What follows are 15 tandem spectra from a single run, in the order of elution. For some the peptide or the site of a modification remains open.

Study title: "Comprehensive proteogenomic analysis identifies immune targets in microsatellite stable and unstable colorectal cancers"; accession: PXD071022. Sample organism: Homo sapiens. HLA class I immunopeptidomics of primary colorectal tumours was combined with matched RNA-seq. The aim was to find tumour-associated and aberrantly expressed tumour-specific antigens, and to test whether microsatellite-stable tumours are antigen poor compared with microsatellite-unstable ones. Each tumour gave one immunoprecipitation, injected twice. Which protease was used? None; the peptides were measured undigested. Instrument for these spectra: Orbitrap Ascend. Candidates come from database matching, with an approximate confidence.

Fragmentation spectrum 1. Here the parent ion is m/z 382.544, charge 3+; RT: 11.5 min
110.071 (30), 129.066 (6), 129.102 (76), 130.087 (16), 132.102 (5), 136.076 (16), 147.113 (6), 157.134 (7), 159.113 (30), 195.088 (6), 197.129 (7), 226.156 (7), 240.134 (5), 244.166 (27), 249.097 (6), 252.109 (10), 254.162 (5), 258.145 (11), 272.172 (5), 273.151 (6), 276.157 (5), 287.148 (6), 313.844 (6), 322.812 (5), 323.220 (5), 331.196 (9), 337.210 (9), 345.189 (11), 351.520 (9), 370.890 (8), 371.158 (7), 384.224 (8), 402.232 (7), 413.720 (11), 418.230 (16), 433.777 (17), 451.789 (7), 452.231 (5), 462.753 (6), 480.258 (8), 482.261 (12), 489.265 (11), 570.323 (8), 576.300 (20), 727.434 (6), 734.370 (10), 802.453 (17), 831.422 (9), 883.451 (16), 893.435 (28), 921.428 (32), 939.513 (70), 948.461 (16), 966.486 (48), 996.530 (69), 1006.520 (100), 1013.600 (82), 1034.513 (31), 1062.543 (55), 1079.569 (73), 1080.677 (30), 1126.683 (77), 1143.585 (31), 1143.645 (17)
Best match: SVKPSASASSPK
Reliability: 0.90
Explained intensity: 20% | Backbone bonds with an ion: 9 of 11 | Protein: Chromobox protein homolog 6 (CBX6, O95503)
Fragment annotation:
y1-H2O: 129.102
y1-NH3: 130.087
y1: 147.113
a2: 159.113
y2-H2O: 226.156
y2: 244.166
y3: 331.196
y4: 418.230
y10 2+: 480.258
b5-NH3: 482.261
y5: 489.265
b6: 570.323
y6: 576.300
y8: 734.370
y9: 831.422

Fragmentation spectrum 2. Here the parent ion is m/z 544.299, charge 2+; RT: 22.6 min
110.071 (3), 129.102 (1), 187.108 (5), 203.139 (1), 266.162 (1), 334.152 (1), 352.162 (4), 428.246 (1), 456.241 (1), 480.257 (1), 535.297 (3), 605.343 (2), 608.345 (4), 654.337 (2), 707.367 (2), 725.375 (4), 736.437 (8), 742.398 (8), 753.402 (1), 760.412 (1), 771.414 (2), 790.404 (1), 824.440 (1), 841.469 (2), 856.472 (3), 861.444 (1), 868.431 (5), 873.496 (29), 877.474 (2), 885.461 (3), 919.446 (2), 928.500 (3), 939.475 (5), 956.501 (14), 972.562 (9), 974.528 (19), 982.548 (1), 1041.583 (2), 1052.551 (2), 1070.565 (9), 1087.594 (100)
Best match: DVHKKYNAL
Reliability: 0.99
Explained intensity: 75% | Backbone bonds with an ion: 7 of 8 | Protein: Cullin-1 (CUL1, Q13616)
Fragment annotation:
imm(H): 110.071
a2: 187.108
y2: 203.139
b3-H2O: 334.152
b3: 352.162
b4: 480.257
prec-H2O 2+: 535.297
y6: 736.437
b6-H2O: 753.402
b6: 771.414
y7-NH3: 856.472
b7-NH3: 868.431
y7: 873.496
b7: 885.461
a8: 928.500
b8-NH3: 939.475
b8: 956.501
y8: 972.562
prec: 1087.594

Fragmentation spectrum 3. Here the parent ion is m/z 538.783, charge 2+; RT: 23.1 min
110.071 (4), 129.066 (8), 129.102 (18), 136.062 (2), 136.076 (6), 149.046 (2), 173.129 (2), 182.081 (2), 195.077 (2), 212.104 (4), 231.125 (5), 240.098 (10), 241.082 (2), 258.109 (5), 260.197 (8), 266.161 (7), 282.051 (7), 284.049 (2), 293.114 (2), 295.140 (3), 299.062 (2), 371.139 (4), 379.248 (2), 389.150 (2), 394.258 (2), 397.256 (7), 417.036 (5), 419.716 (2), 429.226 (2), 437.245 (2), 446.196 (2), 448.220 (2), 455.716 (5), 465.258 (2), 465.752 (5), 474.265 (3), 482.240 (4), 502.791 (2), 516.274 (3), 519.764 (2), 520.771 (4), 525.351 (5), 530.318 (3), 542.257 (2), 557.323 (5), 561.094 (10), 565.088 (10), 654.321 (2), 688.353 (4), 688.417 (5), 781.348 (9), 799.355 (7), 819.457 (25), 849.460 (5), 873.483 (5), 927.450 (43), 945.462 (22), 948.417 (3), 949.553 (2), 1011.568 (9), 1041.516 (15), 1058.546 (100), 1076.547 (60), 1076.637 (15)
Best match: EQMYKHKL
Reliability: 0.99
Explained intensity: 33% | Backbone bonds with an ion: 7 of 7 | Protein: Actin-related protein 2/3 complex subunit 4 (ARPC4, P59998)
Fragment annotation:
imm(H): 110.071
imm(Y): 136.076
b2-H2O: 240.098
b2-NH3: 241.082
b2: 258.109
y2: 260.197
b3-H2O: 371.139
y3-H2O: 379.248
b3: 389.150
internal KHK: 394.258
y3: 397.256
internal YKH: 429.226
y7-NH3 2+: 465.752
y7 2+: 474.265
y4: 525.351
internal YKHK: 557.323
y5: 688.417
b6-H2O: 799.355
y6: 819.457
b7-H2O: 927.450
b7: 945.462

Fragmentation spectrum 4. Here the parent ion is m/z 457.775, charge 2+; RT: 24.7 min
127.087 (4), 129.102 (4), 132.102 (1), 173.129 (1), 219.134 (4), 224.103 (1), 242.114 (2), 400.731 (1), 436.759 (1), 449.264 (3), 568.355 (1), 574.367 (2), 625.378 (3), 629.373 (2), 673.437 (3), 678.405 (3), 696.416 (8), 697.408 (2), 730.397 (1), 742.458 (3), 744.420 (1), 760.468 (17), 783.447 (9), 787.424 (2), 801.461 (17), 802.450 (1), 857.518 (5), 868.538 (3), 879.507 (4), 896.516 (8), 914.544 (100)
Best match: GPSVRKASL
Reliability: 0.99
Explained intensity: 77% | Backbone bonds with an ion: 7 of 8 | Protein: Serine/threonine-protein kinase Nek4 (NEK4, P51957)
Fragment annotation:
a2: 127.087
y1: 132.102
y2: 219.134
b3-H2O: 224.103
b3: 242.114
prec-NH3 2+: 449.264
internal PSVRK: 568.355
y5: 574.367
b6: 625.378
y6: 673.437
b7-H2O: 678.405
b7: 696.416
y7-H2O: 742.458
y7: 760.468
b8: 783.447
y8: 857.518
prec: 914.544

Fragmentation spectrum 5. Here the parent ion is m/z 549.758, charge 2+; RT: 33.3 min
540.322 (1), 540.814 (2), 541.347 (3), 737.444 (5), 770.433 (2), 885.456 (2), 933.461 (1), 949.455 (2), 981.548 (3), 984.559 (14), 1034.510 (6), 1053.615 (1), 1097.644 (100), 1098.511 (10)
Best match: RPKTFGM[Oxidation]DM
Reliability: 0.30
Other contenders: RPKTFGMDM[Oxidation] (confidence 0.30); another sequence or form (confidence 0.40)
The peaks do not settle the modification site.
Fragment annotation (best match):
b7-CH4SO: 770.433
b8-CH4SO: 885.456
b8: 949.455
prec: 1098.511

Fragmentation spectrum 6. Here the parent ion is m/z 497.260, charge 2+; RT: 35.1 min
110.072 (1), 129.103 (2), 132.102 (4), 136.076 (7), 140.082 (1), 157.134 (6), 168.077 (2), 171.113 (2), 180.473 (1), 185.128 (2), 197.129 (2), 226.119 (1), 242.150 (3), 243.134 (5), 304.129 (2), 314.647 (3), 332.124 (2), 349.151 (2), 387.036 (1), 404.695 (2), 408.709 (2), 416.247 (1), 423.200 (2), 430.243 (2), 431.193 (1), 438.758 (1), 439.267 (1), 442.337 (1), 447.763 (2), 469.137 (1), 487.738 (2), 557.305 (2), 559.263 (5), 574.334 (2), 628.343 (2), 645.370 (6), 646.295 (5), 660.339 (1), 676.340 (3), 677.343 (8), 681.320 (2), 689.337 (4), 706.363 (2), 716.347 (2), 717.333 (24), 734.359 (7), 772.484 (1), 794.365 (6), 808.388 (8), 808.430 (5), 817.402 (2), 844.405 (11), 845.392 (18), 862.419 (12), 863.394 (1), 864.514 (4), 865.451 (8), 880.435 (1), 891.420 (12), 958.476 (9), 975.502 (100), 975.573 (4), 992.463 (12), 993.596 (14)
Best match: QGYARSAQL
Reliability: 0.99
Explained intensity: 37% | Backbone bonds with an ion: 6 of 8 | Protein: Leukotriene C4 synthase (LTC4S, Q16873)
Fragment annotation:
y1: 132.102
imm(Y): 136.076
b2-H2O: 168.077
y2-H2O: 242.150
y2-NH3: 243.134
b3-NH3: 332.124
b3: 349.151
b8-NH3 2+: 423.200
y5-NH3: 557.305
b5-NH3: 559.263
y5: 574.334
y6-NH3: 628.343
y6: 645.370
b6-NH3: 646.295
a7: 706.363
b7-H2O: 716.347
b7-NH3: 717.333
b7: 734.359
y7: 808.430
b8-H2O: 844.405
b8-NH3: 845.392
b8: 862.419
y8: 865.451

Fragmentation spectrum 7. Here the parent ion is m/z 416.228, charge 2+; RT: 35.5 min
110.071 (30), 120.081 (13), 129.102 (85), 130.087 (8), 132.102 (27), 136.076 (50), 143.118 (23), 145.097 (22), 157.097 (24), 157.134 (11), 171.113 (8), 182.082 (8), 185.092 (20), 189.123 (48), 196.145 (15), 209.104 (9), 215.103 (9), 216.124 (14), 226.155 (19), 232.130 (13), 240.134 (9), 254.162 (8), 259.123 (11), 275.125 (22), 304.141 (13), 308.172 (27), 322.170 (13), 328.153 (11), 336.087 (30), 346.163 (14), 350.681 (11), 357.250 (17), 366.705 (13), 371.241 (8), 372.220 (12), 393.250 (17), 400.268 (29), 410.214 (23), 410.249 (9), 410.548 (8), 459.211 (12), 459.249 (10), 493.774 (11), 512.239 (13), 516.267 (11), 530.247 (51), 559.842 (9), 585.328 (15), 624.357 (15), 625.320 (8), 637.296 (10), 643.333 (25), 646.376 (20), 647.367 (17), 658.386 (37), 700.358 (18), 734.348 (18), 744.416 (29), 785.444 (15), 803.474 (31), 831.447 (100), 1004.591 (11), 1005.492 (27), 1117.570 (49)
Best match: SPHHALGL
Reliability: 0.99
Explained intensity: 37% | Backbone bonds with an ion: 6 of 7 | Protein: Zinc finger protein 503 (ZNF503, Q96F45)
Fragment annotation:
imm(H): 110.071
y1: 132.102
a2: 157.097
y2-H2O: 171.113
b2: 185.092
y2: 189.123
b3-H2O: 304.141
b6 2+: 322.170
internal HHA: 346.163
b7 2+: 350.681
b4: 459.211
internal HHAL: 459.249
b5-H2O: 512.239
b5: 530.247
b6-H2O: 625.320
b6: 643.333
y6: 647.367
b7: 700.358
y7: 744.416
prec: 831.447

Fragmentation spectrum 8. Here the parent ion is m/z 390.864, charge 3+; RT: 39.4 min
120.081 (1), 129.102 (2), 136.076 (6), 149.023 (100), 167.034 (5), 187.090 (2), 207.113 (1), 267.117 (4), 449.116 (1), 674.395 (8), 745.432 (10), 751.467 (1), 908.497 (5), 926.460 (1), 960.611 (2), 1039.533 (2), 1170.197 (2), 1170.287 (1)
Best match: MMYAGSKNRL
Reliability: 0.90
Explained intensity: 20% | Backbone bonds with an ion: 4 of 9 | Protein: Glia maturation factor gamma (GMFG, O60234)
Fragment annotation:
imm(Y): 136.076
y6: 674.395
y7: 745.432
y8: 908.497
y9: 1039.533

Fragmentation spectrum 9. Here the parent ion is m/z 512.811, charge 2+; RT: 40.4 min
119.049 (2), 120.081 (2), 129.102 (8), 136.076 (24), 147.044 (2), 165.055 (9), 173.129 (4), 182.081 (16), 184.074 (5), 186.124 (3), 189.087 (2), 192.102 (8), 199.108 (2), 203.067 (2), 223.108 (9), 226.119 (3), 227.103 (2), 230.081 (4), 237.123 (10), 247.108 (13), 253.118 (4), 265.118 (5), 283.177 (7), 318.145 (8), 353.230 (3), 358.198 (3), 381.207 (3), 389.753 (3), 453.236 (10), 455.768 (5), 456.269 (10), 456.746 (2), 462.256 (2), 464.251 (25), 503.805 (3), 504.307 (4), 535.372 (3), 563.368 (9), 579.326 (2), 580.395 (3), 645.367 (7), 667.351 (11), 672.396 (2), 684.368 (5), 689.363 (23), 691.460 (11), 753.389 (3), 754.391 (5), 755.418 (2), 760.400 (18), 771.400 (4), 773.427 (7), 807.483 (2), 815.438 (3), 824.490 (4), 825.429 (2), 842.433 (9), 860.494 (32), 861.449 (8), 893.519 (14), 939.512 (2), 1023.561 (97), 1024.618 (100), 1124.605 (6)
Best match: RPVPIKSDL
Reliability: 0.90
Explained intensity: 25% | Backbone bonds with an ion: 5 of 8 | Protein: Zinc finger MIZ domain-containing protein 1 (ZMIZ1, Q9ULJ6)
Fragment annotation:
b3: 353.230
b7 2+: 389.753
y4: 462.256
prec-H2O 2+: 503.805
prec-NH3 2+: 504.307
a5: 535.372
b5: 563.368
y6: 672.396
b6: 691.460
b8: 893.519
prec: 1024.618
Looks chimeric with: YTAPQPGKY [z=2] - y1 182.081, b2 265.118, y4 464.251, y6 689.363, y7 760.400, y8 861.449

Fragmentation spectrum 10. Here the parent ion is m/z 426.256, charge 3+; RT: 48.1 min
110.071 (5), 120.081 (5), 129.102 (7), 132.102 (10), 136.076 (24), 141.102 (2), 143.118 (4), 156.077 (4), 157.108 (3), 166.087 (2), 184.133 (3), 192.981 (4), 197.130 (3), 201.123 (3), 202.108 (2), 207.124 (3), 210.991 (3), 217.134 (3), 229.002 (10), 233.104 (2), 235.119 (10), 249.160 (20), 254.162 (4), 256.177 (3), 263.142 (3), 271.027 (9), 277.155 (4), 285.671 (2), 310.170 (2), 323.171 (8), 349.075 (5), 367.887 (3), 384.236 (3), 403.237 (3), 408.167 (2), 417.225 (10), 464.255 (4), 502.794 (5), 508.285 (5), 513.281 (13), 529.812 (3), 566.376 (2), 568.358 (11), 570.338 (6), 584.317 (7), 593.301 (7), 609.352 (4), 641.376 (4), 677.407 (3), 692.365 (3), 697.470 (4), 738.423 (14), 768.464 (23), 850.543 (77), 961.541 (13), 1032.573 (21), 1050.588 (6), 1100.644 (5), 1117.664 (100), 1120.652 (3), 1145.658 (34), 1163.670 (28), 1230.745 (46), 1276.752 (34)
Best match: RPYYPRKALL
Reliability: 0.99
Explained intensity: 38% | Backbone bonds with an ion: 7 of 9 | Protein: DNA dC->dU-editing enzyme APOBEC-3H (APOBEC3H, Q6NTF7)
Fragment annotation:
y1: 132.102
imm(Y): 136.076
b2: 254.162
b3: 417.225
y6: 697.470
b7: 961.541
b8: 1032.573
a9: 1117.664
y9: 1120.652
b9: 1145.658
prec: 1276.752
Looks chimeric with: RVQEAVESMVK [z=3] - b2 256.177, b3 384.236, y4 464.255, b4 513.281, b5 584.317, y6 692.365

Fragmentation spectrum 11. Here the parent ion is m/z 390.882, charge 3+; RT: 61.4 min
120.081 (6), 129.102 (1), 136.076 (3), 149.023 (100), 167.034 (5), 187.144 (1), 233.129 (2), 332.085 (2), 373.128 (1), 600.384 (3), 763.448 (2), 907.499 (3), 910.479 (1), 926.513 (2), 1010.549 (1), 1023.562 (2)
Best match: FPYYPRKSL
Reliability: 0.90
Explained intensity: 13% | Backbone bonds with an ion: 4 of 8 | Protein: Anaphase-promoting complex subunit 4 (ANAPC4, Q9UJX5)
Fragment annotation:
imm(F): 120.081
imm(Y): 136.076
y5: 600.384
y6: 763.448
y7: 926.513
y8: 1023.562

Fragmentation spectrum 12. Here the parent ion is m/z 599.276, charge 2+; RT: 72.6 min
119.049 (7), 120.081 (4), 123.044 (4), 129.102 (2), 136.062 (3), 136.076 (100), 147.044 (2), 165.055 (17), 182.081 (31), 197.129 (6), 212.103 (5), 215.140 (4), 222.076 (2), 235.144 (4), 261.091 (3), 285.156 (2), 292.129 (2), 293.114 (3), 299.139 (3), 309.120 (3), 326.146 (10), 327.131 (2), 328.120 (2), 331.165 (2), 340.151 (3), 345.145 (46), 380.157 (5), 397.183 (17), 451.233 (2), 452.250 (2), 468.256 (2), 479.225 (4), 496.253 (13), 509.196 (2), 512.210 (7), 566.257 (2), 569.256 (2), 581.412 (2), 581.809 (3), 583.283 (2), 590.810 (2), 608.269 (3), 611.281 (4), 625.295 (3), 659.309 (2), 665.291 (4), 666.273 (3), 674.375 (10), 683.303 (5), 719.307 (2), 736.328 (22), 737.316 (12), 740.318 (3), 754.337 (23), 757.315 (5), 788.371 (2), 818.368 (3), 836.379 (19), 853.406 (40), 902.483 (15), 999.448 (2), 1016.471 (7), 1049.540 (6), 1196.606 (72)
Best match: ELDPNNAVYY
Reliability: 0.99
Explained intensity: 61% | Backbone bonds with an ion: 5 of 9 | Protein: Small glutamine-rich tetratricopeptide repeat-containing protein beta (SGTB, Q96EQ0)
Fragment annotation:
imm(Y): 136.076
y1: 182.081
internal PN: 212.103
a2: 215.140
internal NAV: 285.156
internal PNN: 326.146
internal DPN: 327.131
b3-H2O: 340.151
y2: 345.145
internal PNNA: 397.183
internal PNNAV: 496.253
b5: 569.256
b6-H2O: 665.291
b6-NH3: 666.273
b6: 683.303
b7-H2O: 736.328
b7-NH3: 737.316
b7: 754.337
b8-NH3: 836.379
b8: 853.406
b9-NH3: 999.448
b9: 1016.471

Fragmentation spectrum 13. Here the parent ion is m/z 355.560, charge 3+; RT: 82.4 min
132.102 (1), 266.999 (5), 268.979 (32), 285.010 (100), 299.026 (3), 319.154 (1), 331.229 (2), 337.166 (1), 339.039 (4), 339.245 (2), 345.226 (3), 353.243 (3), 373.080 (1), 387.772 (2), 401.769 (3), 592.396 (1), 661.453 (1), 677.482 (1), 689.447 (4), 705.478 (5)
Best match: KPRPIIPML
Reliability: 0.90
Explained intensity: 9% | Backbone bonds with an ion: 4 of 8 | Protein: Lysine-specific demethylase 4B (KDM4B, O94953)
Fragment annotation:
y1: 132.102
b6 2+: 353.243
b7 2+: 401.769
b5: 592.396
a6: 677.482
b6: 705.478

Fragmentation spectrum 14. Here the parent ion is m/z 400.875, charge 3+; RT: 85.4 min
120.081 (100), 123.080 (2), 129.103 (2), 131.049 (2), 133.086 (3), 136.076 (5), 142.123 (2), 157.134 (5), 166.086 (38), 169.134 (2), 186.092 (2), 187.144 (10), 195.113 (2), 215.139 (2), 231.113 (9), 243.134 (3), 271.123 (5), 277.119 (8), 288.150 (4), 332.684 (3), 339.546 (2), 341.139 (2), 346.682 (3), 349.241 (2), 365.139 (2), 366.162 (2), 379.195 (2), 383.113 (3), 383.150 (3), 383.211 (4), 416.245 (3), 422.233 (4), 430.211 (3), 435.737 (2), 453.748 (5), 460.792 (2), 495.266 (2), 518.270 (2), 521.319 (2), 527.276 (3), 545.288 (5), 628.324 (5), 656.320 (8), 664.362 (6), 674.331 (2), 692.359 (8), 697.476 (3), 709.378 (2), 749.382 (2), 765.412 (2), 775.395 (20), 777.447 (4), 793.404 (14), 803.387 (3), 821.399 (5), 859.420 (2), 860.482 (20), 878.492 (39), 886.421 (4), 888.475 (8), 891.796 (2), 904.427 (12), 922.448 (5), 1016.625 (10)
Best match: MRKEFTLEF
Reliability: 0.99
Explained intensity: 55% | Backbone bonds with an ion: 7 of 8 | Protein: Sarcoplasmic/endoplasmic reticulum calcium ATPase 3 (ATP2A3, Q93084)
Fragment annotation:
imm(F): 120.081
y1: 166.086
internal TL-CO: 187.144
internal TL: 215.139
internal LE: 243.134
b2-NH3: 271.123
y2-H2O: 277.119
b2: 288.150
b5 2+: 346.682
b3: 416.245
b7 2+: 453.748
b8 2+: 518.270
b4-H2O: 527.276
b4: 545.288
a5: 664.362
b5: 692.359
a6: 765.412
b6-H2O: 775.395
b6: 793.404
b7-H2O: 888.475

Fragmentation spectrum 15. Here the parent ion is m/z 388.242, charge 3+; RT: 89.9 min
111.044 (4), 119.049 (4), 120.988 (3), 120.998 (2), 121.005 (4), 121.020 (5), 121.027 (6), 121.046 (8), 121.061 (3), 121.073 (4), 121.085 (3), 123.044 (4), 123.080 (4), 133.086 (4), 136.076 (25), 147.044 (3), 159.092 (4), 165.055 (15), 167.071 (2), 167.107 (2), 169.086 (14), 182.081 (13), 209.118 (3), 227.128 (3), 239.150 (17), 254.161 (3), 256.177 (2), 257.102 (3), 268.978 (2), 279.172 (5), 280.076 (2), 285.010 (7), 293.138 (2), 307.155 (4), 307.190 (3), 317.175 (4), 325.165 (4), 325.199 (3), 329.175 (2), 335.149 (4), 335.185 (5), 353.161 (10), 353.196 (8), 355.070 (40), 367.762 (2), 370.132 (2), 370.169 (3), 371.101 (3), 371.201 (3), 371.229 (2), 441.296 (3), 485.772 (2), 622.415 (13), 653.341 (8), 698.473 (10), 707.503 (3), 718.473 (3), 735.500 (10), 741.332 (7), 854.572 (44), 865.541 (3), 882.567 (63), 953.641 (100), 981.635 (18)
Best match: VRPLRLFVY
Reliability: 0.99
Explained intensity: 55% | Backbone bonds with an ion: 5 of 8 | Protein: Tubulin--tyrosine ligase-like protein 12 (TTLL12, Q14166)
Fragment annotation:
imm(Y): 136.076
y1: 182.081
b2-NH3: 239.150
b2: 256.177
b5: 622.415
a6: 707.503
b6-NH3: 718.473
b6: 735.500
a7: 854.572
b7-NH3: 865.541
b7: 882.567
a8: 953.641
b8: 981.635